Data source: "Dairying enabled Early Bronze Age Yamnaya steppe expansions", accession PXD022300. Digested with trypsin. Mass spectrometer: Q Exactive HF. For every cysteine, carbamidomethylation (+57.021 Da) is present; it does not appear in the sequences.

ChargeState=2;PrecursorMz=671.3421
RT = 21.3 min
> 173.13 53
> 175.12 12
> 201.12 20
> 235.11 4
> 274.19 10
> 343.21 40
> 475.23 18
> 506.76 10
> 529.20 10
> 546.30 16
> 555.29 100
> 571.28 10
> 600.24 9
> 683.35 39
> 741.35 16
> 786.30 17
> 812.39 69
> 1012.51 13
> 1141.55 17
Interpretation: SIESLEHAQTAR (0.99)
Modified residues: none
Molecular formula: C55H92N18O21
Matched intensity: 54%
Backbone bonds with an ion: 6 of 11
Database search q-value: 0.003
Residues the ladder does not order: S1-I2, S4-L5, A8-A11
Interpreted peaks:
812.39,y7
173.13,a2
683.35,y6
201.12,b2
1141.55,y10
546.30,y5
1012.51,y9
175.12,y1
506.76,y9^2
571.28,y10^2